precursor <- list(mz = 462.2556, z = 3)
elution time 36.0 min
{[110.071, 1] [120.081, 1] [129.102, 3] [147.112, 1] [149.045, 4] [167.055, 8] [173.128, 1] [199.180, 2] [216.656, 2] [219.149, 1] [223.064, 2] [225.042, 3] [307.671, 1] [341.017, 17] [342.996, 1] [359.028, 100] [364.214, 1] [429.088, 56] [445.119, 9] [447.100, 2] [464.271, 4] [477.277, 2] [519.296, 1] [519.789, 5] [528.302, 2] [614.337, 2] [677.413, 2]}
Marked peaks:
  147.11 y1 +K
  477.28 y4 +SSR
  614.34 y5 +H
  307.67 y5^2
  364.21 y6^2 +L
  464.27 y8^2 +SL
  528.30 y9^2 +Q
  129.10 y1-18
  519.30 y9-18^2
  519.79 y9-17^2
  110.07 imm. H
Candidates, best first: {"ESLQSLLHSSRK": "highly likely, 90%"}
Theoretical neutral mass: 1383.7470 Da
Precursor mass error: -1.5 ppm
Cleavages seen: 6 of 11
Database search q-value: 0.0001
Organism: Mus musculus
Order not shown by the fragments: E1-L3, S5-L6, S9-R11

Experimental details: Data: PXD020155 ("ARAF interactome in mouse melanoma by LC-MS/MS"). The origin of the sample is Mus musculus. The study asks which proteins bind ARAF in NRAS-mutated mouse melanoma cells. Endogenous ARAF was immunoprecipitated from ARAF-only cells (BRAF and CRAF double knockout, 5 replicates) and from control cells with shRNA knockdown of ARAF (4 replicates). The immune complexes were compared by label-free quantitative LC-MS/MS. Proteins were digested with trypsin. Fragmentation: HCD; instrument: Q Exactive HF-X.